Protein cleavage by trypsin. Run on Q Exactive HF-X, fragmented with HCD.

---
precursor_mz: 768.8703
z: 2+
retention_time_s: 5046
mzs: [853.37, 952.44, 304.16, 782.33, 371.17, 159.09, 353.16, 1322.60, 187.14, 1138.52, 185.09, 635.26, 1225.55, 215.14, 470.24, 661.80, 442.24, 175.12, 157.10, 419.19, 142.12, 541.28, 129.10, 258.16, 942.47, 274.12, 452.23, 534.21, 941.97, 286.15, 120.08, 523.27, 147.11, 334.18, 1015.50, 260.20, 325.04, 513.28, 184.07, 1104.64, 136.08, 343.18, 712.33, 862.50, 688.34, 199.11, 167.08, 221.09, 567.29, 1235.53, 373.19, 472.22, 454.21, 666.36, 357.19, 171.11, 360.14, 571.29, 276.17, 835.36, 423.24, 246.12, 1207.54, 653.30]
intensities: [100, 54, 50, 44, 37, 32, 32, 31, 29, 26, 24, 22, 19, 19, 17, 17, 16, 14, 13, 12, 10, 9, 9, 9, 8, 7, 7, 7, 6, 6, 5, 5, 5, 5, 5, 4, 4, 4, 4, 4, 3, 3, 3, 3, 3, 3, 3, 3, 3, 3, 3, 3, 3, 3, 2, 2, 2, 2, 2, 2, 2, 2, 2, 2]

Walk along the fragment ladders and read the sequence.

Taking the precursor at m/z 768.8703 with its charge of 2+, we get a neutral mass of 1535.726 Da.

The y-ion series, read from the C-terminus, with a start of 19.018 (water plus a proton):
y1 175.12: +156.10 = R
y2 304.16: +129.04 = E
y3 419.19: +115.03 = D
y4 534.21: +115.02 = D
y5 635.26: +101.05 = T
y6 782.33: +147.07 = F
y7 853.37: +71.04 = A
y8 952.44: +99.07 = V
y9 1138.52: +186.08 = W
y10 1225.55: +87.03 = S
y11 1322.60: +97.05 = P
Spacing between the final y ion and MH+: 214.13 = maybe L/I + T; order not shown

What the steps support is <gap 214.13>PSWVAFTDDER; they leave the rest open.

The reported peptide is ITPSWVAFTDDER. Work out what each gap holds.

The gap of 214.13 is IT, calculated 214.132.
Calculated mass 1535.726 Da; observed 1535.726 Da.

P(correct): 0.99
Fragment annotation:
120.08 → immonium F
157.10 → internal-PS-CO
159.09 → immonium W
167.08 → internal-PS-H2O
171.11 → internal-VA
175.12 → y1+
185.09 → internal-PS
187.14 → a2+
199.11 → internal-TP
215.14 → b2+
246.12 → internal-SW-CO
274.12 → internal-SW
286.15 → y2-H2O+
304.16 → y2+
353.16 → internal-PSW-H2O
357.19 → internal-WVA
371.17 → internal-PSW
373.19 → internal-SWV
419.19 → y3+
470.24 → internal-PSWV
472.22 → internal-TPSW
534.21 → y4+
541.28 → internal-PSWVA
567.29 → b5-H2O+
635.26 → y5+
661.80 → y11++
666.36 → b6-H2O+
688.34 → internal-PSWVAF
712.33 → y12++
782.33 → y6+
835.36 → y7-H2O+
853.37 → y7+
952.44 → y8+
1138.52 → y9+
1207.54 → y10-H2O+
1225.55 → y10+
1322.60 → y11+